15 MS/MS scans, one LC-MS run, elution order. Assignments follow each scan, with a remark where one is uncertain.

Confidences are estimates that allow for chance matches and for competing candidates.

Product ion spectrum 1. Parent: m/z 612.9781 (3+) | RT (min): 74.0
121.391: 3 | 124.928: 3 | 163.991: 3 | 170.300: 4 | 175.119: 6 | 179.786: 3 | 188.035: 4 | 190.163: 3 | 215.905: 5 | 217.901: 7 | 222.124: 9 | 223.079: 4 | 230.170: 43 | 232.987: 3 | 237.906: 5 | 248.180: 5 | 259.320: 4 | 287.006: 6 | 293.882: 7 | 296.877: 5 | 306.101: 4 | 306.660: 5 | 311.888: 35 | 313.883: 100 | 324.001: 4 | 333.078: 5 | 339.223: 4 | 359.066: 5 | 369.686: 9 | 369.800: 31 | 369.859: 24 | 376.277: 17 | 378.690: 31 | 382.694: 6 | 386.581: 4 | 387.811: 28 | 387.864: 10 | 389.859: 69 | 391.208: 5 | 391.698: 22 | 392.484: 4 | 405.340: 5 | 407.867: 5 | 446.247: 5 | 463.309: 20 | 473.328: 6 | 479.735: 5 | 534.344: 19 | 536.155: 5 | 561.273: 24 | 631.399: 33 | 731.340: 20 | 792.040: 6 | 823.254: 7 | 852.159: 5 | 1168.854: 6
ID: (tmt)-QSDTS(ph)PPPSPASK(tmt)
How sure: 65%
Alternative assignments: (tmt)-QSDT(ph)SPPPSPASK(tmt) (15%); (tmt)-QSDTSPPPS(ph)PASK(tmt) (5%); (tmt)-QS(ph)DTSPPPSPASK(tmt) (5%)
Fragment matches under the best match: 376.277 (y1) | 463.309 (y2) | 534.344 (y3) | 631.399 (y4) | 731.340 (y12-H2O++) | 230.170 (intact tag)

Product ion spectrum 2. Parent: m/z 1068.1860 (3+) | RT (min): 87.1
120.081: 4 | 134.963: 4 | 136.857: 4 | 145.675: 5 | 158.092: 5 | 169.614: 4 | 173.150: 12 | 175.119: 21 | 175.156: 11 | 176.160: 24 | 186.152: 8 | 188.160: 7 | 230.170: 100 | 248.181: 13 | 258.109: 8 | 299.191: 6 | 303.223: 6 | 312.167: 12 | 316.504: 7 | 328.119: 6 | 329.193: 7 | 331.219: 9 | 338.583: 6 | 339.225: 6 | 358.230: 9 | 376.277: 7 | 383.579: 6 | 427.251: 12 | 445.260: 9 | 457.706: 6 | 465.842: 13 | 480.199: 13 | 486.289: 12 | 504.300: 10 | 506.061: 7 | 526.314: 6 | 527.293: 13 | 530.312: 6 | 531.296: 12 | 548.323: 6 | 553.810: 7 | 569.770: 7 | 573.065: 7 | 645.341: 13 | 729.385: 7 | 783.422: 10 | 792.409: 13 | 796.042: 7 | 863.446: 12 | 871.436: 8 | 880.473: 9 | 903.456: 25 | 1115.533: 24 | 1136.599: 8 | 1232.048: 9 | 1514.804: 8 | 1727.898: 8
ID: (tmt)-S(ph)QVQESVSNDTM(ox)VK(tmt)PDSSTTPTPGR
How sure: 85%
Error: +3.0 ppm; Explained intensity: 38%; Residues whose order the peaks leave open: S1-K14, P15-D16, P21-T22, P23-G24
Fragment matches: 175.119 (y1) | 329.193 (y3) | 527.293 (y5) | 729.385 (y7) | 903.456 (y9) | 1115.533 (y11) | 158.092 (y1-NH3) | 312.167 (y3-NH3) | 427.251 (b2-H3PO4) | 526.314 (b3-H3PO4) | 783.422 (b5-H3PO4) | 230.170 (intact tag)

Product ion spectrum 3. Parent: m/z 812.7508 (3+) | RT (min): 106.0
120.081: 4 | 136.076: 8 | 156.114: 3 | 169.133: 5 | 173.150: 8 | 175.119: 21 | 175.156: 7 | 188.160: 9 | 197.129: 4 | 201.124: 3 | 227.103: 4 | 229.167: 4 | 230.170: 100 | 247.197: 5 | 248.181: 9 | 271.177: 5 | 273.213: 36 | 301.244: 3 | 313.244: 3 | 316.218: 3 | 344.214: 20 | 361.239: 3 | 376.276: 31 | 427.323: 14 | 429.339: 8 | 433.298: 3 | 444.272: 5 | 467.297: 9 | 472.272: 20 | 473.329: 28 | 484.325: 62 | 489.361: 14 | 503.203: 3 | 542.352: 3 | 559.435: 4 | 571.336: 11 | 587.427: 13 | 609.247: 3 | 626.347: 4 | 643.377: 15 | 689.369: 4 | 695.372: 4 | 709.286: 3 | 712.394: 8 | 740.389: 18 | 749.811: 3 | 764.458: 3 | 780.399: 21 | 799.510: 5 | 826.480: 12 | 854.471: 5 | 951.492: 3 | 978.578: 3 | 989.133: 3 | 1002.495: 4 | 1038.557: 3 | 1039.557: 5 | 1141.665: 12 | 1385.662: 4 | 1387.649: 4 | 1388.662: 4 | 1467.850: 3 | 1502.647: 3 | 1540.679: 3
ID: (tmt)-VDSSASPEVVSDLPPSS(ph)PK(tmt)
How sure: 70%
Alternative assignments: (tmt)-VDSSASPEVVSDLPPS(ph)SPK(tmt) (15%)
Fragment matches under the best match: 376.276 (y1) | 473.329 (y2) | 689.369 (b5) | 1002.495 (b8) | 542.352 (y3-H3PO4) | 301.244 (a1) | 230.170 (intact tag)
Looks chimeric with: (tmt)-K(tmt)PDLNDPVLR (2+), giving 175.119 (y1) | 484.325 (y4) | 799.510 (b3) | 826.480 (y7) | 1038.557 (y9) | 1141.665 (b6)

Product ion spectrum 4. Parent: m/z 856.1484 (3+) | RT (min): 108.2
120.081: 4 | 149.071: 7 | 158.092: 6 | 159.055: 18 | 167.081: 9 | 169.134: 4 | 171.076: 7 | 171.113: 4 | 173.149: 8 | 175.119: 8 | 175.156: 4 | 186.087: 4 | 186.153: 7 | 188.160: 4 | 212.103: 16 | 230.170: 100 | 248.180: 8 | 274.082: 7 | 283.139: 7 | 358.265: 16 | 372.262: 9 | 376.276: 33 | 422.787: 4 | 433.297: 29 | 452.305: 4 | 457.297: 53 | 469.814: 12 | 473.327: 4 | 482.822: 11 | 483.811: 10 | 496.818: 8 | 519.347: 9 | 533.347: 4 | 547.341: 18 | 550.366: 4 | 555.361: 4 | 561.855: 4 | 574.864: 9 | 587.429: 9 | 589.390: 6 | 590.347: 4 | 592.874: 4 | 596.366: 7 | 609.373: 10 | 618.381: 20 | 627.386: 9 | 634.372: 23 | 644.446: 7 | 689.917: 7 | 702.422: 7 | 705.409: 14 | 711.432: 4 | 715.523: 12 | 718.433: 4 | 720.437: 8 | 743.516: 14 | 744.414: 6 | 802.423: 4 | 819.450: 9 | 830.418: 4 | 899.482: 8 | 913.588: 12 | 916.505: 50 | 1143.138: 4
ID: (tmt)-K(tmt)GVTS(ph)PVGSVSLPNASNGK(tmt)
How sure: 98%
Error: +3.8 ppm; Explained intensity: 65%; Residues whose order the peaks leave open: S5-L12
Fragment matches: 376.276 (y1) | 433.297 (y2) | 547.341 (y3) | 634.372 (y4) | 705.409 (y5) | 819.450 (y6) | 916.505 (y7) | 587.429 (b1) | 644.446 (b2) | 743.516 (b3) | 372.262 (b3++) | 422.787 (b4++) | 358.265 (y1-H2O) | 802.423 (y6-NH3) | 899.482 (y7-NH3) | 913.588 (b5-H3PO4) | 457.297 (b5-H3PO4++) | 555.361 (b7-H3PO4++) | 627.386 (b9-H3PO4++) | 720.437 (b11-H3PO4++) | 715.523 (a3) | 158.092 (NA-CO internal) | 186.087 (NA internal) | 212.103 (PN internal) | 283.139 (PNA internal) | 230.170 (intact tag)

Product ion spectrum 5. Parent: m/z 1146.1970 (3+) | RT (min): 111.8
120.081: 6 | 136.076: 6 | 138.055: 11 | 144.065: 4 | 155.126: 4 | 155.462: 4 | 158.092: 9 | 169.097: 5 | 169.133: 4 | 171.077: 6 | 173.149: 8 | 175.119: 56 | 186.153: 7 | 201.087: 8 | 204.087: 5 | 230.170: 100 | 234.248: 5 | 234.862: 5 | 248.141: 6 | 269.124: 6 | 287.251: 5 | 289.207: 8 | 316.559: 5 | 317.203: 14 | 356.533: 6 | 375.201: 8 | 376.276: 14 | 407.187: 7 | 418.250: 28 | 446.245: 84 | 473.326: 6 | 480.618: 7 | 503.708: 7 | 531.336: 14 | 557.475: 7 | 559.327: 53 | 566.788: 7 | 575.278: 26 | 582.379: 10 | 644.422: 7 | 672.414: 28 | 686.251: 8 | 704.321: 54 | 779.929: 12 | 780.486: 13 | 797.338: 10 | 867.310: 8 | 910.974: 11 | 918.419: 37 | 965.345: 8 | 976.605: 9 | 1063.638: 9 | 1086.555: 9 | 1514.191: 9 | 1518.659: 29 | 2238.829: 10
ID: (tmt)-SEIIGNQDK(tmt)DFDSISS(ph)EDVDEAEAER
How sure: 35%
Alternative assignments: (tmt)-SEIIGNQDK(tmt)DFDSIS(ph)SEDVDEAEAER (35%); (tmt)-SEIIGNQDK(tmt)DFDS(ph)ISSEDVDEAEAER (15%)
Fragment matches under the best match: 175.119 (y1) | 375.201 (y3) | 575.278 (y5) | 704.321 (y6) | 918.419 (y8) | 317.203 (b1) | 446.245 (b2) | 559.327 (b3) | 672.414 (b4) | 1086.555 (b8) | 779.929 (b10++) | 910.974 (b12++) | 158.092 (y1-NH3) | 1518.659 (y14-H3PO4) | 289.207 (a1) | 418.250 (a2) | 531.336 (a3) | 644.422 (a4) | 201.087 (EA internal) | 120.081 (F immonium) | 230.170 (intact tag)

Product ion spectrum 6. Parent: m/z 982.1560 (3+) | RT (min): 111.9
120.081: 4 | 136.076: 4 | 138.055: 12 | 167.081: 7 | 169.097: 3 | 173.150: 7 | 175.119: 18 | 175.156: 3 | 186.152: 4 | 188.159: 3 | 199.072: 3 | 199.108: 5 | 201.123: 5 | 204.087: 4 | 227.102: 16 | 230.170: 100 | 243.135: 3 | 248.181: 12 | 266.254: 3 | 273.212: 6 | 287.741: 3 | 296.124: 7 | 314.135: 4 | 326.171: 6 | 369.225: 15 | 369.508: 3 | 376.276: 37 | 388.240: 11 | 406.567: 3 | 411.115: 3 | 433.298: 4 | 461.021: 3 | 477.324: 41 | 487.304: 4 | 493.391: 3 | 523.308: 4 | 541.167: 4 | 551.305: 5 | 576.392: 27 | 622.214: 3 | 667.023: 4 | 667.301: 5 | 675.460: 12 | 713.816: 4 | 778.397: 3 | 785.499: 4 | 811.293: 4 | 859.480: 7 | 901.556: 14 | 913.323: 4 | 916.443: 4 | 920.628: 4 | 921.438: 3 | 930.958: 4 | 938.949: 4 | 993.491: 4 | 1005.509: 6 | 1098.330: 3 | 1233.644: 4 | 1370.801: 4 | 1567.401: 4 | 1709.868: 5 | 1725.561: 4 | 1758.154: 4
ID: (ac)-SSDDERDEK(tmt)ELSLTS(ph)PEVVTK(tmt)
How sure: 80%
Fragment matches: 376.276 (y1) | 477.324 (y2) | 576.392 (y3) | 675.460 (y4) | 901.556 (y6) | 667.301 (b9++) | 938.949 (b14++) | 199.072 (b2-H2O) | 326.171 (PEV internal) | 230.170 (intact tag)

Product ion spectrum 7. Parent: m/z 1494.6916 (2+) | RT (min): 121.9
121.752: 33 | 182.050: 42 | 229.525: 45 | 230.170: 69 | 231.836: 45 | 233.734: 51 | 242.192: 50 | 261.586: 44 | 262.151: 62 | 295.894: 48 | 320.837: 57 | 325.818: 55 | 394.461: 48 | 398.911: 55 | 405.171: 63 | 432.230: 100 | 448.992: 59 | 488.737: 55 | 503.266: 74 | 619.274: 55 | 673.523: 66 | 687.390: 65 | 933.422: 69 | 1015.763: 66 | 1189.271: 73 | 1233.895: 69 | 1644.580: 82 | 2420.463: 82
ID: (tmt)-SDAALFT(ph)LEEGSSPVQNPSTAAEDSR
How sure: 45%
Alternative assignments: (tmt)-SDAALFTLEEGSS(ph)PVQNPSTAAEDSR (10%)
Fragment matches under the best match: 262.151 (y2) | 933.422 (y9) | 432.230 (b2) | 503.266 (b3) | 687.390 (b5) | 230.170 (intact tag)

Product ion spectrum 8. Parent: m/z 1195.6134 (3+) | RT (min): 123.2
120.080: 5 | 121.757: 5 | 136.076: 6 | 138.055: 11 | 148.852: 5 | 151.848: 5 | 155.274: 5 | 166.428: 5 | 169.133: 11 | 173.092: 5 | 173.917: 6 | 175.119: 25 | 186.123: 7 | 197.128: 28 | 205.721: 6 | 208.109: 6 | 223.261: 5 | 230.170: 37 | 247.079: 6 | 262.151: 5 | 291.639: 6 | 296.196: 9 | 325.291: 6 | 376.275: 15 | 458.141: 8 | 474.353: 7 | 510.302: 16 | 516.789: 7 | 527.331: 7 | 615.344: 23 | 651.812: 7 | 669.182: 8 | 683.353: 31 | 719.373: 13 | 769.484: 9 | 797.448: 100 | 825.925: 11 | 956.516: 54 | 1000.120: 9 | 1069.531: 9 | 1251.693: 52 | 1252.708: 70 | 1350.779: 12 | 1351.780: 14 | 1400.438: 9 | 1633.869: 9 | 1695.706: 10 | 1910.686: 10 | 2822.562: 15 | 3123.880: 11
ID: (tmt)-NRDLS(ph)PPSTADAVNVTATDVPVVPSSSAPGVVR
How sure: 80%
Alternative assignments: (tmt)-NRDLSPPS(ph)TADAVNVTATDVPVVPSSSAPGVVR (5%)
Fragment matches under the best match: 175.119 (y1) | 527.331 (y5) | 956.516 (y10) | 1251.693 (y13) | 1350.779 (y14) | 615.344 (b3) | 510.302 (y5-NH3) | 797.448 (b5-H3PO4) | 683.353 (b11-H3PO4++) | 169.133 (VP-CO internal) | 173.092 (TA internal) | 197.128 (VP internal) | 296.196 (VPV internal) | 230.170 (intact tag) | 1351.780 (y14 iso1)

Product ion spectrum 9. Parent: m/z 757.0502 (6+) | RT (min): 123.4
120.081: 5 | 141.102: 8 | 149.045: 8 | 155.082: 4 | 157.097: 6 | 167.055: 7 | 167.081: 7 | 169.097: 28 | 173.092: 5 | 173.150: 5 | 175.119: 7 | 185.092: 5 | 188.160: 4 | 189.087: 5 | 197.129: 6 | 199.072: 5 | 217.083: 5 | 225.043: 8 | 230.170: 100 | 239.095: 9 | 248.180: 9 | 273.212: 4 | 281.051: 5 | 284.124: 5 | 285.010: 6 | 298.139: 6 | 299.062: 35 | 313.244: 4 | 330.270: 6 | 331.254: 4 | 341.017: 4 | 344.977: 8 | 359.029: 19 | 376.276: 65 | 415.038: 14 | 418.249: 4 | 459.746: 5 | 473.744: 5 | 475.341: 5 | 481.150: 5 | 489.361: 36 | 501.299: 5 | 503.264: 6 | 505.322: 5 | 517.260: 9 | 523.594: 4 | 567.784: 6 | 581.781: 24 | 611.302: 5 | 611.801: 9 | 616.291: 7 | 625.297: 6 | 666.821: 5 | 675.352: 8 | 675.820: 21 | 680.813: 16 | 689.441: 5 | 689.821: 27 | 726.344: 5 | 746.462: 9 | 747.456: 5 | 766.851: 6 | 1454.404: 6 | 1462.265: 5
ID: (tmt)-RDTAGSESESEATPSPAEESGSGEDK(tmt)EVEISAIGAEIK(tmt)
How sure: 90%
Error: +2.8 ppm; Explained intensity: 47%; Residues whose order the peaks leave open: R1-D2, T3-E7, A12-I33, A35-E36
Fragment matches: 376.276 (y1) | 489.361 (y2) | 689.441 (y4) | 746.462 (y5) | 501.299 (b2) | 473.744 (b7++) | 517.260 (b8++) | 581.781 (b9++) | 625.297 (b10++) | 689.821 (b11++) | 616.291 (b10-H2O++) | 680.813 (b11-H2O++) | 766.851 (b13-H2O++) | 298.139 (PAE internal) | 230.170 (intact tag)

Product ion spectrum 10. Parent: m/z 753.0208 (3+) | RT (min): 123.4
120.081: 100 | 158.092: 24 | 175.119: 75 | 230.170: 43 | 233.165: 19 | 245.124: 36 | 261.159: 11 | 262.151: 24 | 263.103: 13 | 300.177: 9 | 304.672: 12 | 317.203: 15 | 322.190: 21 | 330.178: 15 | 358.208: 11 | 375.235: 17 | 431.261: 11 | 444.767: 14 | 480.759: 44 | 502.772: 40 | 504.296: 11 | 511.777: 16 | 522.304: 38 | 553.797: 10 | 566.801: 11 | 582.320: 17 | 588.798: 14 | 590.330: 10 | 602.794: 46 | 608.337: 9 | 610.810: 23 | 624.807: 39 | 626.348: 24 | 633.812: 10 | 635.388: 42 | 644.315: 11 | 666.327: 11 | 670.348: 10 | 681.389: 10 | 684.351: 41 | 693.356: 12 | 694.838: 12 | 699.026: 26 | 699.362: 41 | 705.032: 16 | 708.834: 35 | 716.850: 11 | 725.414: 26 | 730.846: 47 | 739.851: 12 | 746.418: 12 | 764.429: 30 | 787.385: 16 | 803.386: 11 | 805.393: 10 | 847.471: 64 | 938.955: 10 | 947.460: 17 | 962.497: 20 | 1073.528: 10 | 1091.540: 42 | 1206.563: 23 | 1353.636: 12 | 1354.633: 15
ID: (tmt)-STS(ph)RVFDEDM(ox)EIFISR
How sure: 50%
Alternative assignments: (tmt)-ST(ph)SRVFDEDM(ox)EIFISR (45%)
Fragment matches under the best match: 175.119 (y1) | 262.151 (y2) | 375.235 (y3) | 522.304 (y4) | 635.388 (y5) | 764.429 (y6) | 317.203 (b1) | 158.092 (y1-NH3) | 245.124 (y2-NH3) | 358.208 (y3-NH3) | 504.296 (y4-H2O) | 746.418 (y6-H2O) | 847.471 (y7-CH4SO) | 962.497 (y8-CH4SO) | 1091.540 (y9-CH4SO) | 1206.563 (y10-CH4SO) | 1353.636 (y11-CH4SO) | 322.190 (b4-H3PO4++) | 502.772 (b7-H3PO4++) | 624.807 (b9-H3PO4++) | 120.081 (F immonium) | 230.170 (intact tag) | 1354.633 (y11-CH4SO iso1)

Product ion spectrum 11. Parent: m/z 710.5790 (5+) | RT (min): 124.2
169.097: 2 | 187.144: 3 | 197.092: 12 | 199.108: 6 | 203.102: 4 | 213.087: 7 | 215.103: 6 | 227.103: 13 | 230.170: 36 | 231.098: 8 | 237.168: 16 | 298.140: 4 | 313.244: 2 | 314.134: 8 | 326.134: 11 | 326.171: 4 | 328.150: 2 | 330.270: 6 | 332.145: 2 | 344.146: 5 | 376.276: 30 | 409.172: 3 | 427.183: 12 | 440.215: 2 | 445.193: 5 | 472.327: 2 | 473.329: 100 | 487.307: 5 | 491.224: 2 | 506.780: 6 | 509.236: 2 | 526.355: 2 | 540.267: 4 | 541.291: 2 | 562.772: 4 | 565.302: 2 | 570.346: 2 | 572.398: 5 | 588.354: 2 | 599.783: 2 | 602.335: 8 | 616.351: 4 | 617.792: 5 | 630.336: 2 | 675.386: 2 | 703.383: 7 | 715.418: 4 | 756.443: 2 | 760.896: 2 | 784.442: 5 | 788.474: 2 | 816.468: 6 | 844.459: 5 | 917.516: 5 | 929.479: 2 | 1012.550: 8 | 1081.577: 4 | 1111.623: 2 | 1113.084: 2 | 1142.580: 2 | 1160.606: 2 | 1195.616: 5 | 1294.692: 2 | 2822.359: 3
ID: (ac)-ATETLDEK(tmt)TPEVNS(ph)PAK(tmt)EEIDVVPK(tmt)
How sure: 60%
Alternative assignments: (ac)-ATETLDEK(tmt)T(ph)PEVNSPAK(tmt)EEIDVVPK(tmt) (25%)
Fragment matches under the best match: 376.276 (y1) | 473.329 (y2) | 237.168 (y2++) | 572.398 (y3) | 215.103 (b2) | 344.146 (b3) | 445.193 (b4) | 197.092 (b2-H2O) | 326.134 (b3-H2O) | 427.183 (b4-H2O) | 540.267 (b5-H2O) | 1142.580 (b8-NH3) | 169.097 (PA internal) | 199.108 (TP internal) | 203.102 (TE-CO internal) | 213.087 (TE-H2O internal) | 227.103 (PE internal) | 231.098 (TE internal) | 314.134 (TET-H2O internal) | 326.171 (PEV internal) | 328.150 (TPE internal) | 332.145 (TET internal) | 440.215 (PEVN internal) | 487.307 (EK(tmt) internal) | 526.355 (PAK(tmt) internal) | 570.346 (EK(tmt)T-H2O internal) | 588.354 (EK(tmt)T internal) | 602.335 (DEK(tmt) internal) | 616.351 (K(tmt)EE internal) | 703.383 (DEK(tmt)T internal) | 715.418 (LDEK(tmt) internal) | 784.442 (PAK(tmt)EE internal) | 230.170 (intact tag)

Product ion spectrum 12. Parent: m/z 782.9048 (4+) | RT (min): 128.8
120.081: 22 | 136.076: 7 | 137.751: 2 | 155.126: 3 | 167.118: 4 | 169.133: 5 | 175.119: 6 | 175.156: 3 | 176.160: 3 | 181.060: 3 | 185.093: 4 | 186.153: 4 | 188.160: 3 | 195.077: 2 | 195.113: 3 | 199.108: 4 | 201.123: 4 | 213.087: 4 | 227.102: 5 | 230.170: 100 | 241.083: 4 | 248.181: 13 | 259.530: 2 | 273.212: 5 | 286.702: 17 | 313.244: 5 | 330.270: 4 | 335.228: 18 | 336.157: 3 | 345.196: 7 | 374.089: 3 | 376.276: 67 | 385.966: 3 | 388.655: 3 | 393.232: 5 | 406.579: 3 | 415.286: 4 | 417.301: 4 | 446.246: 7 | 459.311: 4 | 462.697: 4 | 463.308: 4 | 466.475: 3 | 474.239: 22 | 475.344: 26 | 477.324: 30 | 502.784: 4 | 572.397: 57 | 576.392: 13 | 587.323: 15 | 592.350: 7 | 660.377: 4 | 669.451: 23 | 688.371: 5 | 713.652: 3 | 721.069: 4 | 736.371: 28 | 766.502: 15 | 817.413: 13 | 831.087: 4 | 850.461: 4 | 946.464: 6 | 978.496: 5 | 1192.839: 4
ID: (tmt)-DELTEEES(ph)LSGK(tmt)DYLDPPPVK(tmt)
How sure: 50%
Alternative assignments: (tmt)-DELTEEESLS(ph)GK(tmt)DYLDPPPVK(tmt) (30%); (tmt)-DELTEEESLSGK(tmt)DY(ph)LDPPPVK(tmt) (15%)
Fragment matches under the best match: 376.276 (y1) | 475.344 (y2) | 572.397 (y3) | 286.702 (y3++) | 669.451 (y4) | 335.228 (y4++) | 766.502 (y5) | 345.196 (b1) | 474.239 (b2) | 587.323 (b3) | 688.371 (b4) | 817.413 (b5) | 946.464 (b6) | 446.246 (a2) | 660.377 (a4) | 167.118 (PP-CO internal) | 185.093 (DP-CO internal) | 195.113 (PP internal) | 201.123 (LS internal) | 213.087 (DP internal) | 415.286 (GK(tmt) internal) | 136.076 (Y immonium) | 230.170 (intact tag)

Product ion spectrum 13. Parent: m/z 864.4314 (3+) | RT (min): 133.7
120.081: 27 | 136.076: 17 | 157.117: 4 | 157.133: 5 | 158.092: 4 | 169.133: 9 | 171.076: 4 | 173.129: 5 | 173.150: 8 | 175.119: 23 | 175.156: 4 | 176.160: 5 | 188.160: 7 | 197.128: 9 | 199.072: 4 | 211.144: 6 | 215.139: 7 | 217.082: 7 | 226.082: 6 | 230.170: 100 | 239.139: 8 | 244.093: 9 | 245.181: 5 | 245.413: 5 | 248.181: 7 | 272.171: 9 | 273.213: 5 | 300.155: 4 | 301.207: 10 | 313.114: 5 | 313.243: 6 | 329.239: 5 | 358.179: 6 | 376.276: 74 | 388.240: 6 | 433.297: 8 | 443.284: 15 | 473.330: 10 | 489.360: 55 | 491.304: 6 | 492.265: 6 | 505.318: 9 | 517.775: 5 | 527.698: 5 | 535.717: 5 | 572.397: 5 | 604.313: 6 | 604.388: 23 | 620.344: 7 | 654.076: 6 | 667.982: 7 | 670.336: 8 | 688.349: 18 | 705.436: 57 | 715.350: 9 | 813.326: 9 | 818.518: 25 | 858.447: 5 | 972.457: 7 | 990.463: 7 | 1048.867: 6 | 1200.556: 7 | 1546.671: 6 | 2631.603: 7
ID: (tmt)-ASS(ph)EETSSIDTNELITDLK(tmt)
How sure: 90%
Error: +2.1 ppm; Explained intensity: 50%; Residues whose order the peaks leave open: S3-E5, T6-L14
Fragment matches: 376.276 (y1) | 489.360 (y2) | 245.181 (y2++) | 604.388 (y3) | 705.436 (y4) | 818.518 (y5) | 301.207 (b1) | 388.240 (b2) | 813.326 (b5) | 715.350 (b5-H3PO4) | 990.463 (b8-H3PO4) | 273.213 (a1) | 230.170 (intact tag)

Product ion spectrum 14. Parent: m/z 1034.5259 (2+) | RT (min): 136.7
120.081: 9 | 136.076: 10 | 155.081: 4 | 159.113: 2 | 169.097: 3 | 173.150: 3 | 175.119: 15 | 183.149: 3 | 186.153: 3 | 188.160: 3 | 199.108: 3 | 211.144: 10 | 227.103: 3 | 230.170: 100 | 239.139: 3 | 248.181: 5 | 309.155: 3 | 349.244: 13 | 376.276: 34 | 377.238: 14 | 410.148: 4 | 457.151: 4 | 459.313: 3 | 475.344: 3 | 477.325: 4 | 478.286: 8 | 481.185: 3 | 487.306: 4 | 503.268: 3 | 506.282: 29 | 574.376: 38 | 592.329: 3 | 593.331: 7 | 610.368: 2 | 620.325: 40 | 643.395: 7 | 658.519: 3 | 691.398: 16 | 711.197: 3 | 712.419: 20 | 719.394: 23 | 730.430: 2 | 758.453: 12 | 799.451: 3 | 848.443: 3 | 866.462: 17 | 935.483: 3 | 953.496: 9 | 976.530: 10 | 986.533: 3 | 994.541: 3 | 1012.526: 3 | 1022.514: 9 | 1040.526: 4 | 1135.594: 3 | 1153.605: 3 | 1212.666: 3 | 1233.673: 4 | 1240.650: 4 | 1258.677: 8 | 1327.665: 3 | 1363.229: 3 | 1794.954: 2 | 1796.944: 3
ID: (tmt)-FENVFSSISSS(ph)PTK(tmt)
How sure: 98%
Error: +2.0 ppm; Explained intensity: 69%; Residues whose order the peaks leave open: none
Fragment matches: 376.276 (y1) | 477.325 (y2) | 574.376 (y3) | 377.238 (b1) | 506.282 (b2) | 620.325 (b3) | 719.394 (b4) | 866.462 (b5) | 953.496 (b6) | 1040.526 (b7) | 1153.605 (b8) | 1240.650 (b9) | 1327.665 (b10) | 459.313 (y2-H2O) | 643.395 (y4-H3PO4) | 730.430 (y5-H3PO4) | 848.443 (b5-H2O) | 935.483 (b6-H2O) | 1022.514 (b7-H2O) | 1135.594 (b8-H2O) | 349.244 (a1) | 478.286 (a2) | 592.329 (a3) | 691.398 (a4) | 1012.526 (a7) | 199.108 (PT internal) | 120.081 (F immonium) | 230.170 (intact tag)

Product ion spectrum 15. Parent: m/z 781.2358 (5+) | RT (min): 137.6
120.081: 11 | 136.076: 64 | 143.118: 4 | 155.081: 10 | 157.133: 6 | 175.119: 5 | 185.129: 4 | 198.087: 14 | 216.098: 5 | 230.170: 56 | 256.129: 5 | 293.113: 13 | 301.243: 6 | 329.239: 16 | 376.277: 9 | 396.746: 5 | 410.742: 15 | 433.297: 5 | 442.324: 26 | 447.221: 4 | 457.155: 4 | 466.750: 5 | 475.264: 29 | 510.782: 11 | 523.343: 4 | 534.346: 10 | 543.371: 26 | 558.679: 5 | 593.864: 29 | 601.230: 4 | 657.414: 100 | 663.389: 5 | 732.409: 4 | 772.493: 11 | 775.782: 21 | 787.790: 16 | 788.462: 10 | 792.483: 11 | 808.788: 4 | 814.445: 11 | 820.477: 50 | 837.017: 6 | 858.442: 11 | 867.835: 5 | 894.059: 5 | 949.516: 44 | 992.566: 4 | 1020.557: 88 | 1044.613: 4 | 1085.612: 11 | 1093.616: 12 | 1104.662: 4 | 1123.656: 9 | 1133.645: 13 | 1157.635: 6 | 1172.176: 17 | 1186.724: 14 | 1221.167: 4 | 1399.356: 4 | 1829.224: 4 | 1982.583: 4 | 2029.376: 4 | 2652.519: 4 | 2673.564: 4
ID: (tmt)-VLTNYEAIASGLPGTSSQIEK(tmt)PK(tmt)S(ph)ETGK(tmt)
How sure: 99%
Error: +4.2 ppm; Explained intensity: 76%; Residues whose order the peaks leave open: A9-L12, P13-T15, S16-S24
Fragment matches: 376.277 (y1) | 433.297 (y2) | 534.346 (y3) | 663.389 (y4) | 1093.616 (y13++) | 1221.167 (y16++) | 814.445 (y16+++) | 329.239 (b1) | 442.324 (b2) | 543.371 (b3) | 657.414 (b4) | 820.477 (b5) | 949.516 (b6) | 1020.557 (b7) | 1133.645 (b8) | 732.409 (y5-H3PO4) | 1186.724 (y7-H3PO4) | 593.864 (y7-H3PO4++) | 772.493 (y8-H3PO4++) | 837.017 (y9-H3PO4++) | 1044.613 (y13-H3PO4++) | 1123.656 (y15-H3PO4++) | 1172.176 (y16-H3PO4++) | 301.243 (a1) | 792.483 (a5) | 992.566 (a7) | 155.081 (PG internal) | 157.133 (AI-CO internal) | 185.129 (AI internal) | 198.087 (TN-H2O internal) | 216.098 (TN internal) | 256.129 (PGT internal) | 293.113 (YE internal) | 136.076 (Y immonium) | 230.170 (intact tag)

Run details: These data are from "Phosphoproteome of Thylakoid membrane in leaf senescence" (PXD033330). Organism(s): Arabidopsis thaliana. Sample conditions: material: leaf thylakoid membrane; extract: phosphopeptides (Fe3+-NTA IMAC enrichment); fraction: 03. The proteins underwent trypsin digestion. Acquisition instrument: Q Exactive.